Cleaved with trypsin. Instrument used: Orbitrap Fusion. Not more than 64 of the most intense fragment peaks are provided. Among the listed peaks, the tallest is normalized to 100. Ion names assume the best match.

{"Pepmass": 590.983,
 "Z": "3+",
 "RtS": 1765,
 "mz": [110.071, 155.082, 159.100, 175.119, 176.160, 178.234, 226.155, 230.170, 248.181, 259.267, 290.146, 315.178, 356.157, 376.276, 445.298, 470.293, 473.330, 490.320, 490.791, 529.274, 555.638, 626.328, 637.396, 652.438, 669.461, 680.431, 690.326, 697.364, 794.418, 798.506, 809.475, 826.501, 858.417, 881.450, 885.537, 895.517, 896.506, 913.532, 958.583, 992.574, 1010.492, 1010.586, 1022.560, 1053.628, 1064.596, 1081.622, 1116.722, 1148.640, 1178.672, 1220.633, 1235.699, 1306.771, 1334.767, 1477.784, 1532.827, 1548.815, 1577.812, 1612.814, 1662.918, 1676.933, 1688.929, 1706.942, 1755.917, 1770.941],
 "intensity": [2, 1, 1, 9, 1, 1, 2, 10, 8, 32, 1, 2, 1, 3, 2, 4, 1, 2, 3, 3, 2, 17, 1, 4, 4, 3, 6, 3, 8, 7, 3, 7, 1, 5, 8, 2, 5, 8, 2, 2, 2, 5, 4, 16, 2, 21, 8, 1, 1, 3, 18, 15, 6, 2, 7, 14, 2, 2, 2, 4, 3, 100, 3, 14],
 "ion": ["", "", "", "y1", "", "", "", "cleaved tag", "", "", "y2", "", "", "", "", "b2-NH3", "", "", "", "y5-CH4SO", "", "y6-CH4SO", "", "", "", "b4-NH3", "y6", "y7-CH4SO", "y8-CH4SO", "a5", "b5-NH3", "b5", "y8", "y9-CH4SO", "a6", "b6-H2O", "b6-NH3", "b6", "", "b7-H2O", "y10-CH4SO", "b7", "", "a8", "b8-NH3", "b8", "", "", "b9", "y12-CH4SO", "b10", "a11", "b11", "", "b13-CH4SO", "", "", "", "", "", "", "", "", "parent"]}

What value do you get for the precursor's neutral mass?
Subtract 1.00728 from the m/z and multiply the result by 3: 1769.927 Da.

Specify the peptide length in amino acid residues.
14 amino acid residues.

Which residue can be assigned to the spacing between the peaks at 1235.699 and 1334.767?
Gap: 99.068 | Match: valine (V) | Residue mass: 99.068

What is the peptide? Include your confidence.
[+229.1629]-TRPIESPAPGVM[+15.9949]DR (99%)

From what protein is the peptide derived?
ATP synthase subunit alpha (atpA, P37808), residues 126 to 139.

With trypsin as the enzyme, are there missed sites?
The peptide contains none.

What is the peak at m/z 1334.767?
The annotation at m/z 1334.767 is b11, which stands for the first 11 residues (TRPIESPAPGV), charge 1+.

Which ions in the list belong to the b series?
b5, b6, b7, b8, b9, b10 and b11.